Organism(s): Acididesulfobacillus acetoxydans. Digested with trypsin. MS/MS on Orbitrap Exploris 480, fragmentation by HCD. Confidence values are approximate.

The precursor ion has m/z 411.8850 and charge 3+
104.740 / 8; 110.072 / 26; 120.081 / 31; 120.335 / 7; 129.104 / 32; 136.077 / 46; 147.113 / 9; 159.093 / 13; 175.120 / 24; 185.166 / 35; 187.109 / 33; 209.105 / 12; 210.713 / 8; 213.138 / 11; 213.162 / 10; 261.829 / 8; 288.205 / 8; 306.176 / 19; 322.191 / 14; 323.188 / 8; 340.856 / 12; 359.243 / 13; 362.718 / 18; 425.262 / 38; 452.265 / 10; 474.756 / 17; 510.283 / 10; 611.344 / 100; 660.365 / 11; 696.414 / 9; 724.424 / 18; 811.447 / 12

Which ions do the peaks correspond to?
175.120 is y1; 288.205 is y2; 359.243 is y3; 696.414 is y6; 811.447 is y7; 474.756 is y8++; 187.109 is a2; 322.191 is internal-HAL; 110.072 is immonium H

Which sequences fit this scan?
DVAHDLSHALR
Posterior probability: 99%

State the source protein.
HD/PDEase domain protein (DEACI_1804, A0A8S0WXT8), residues 23 to 33.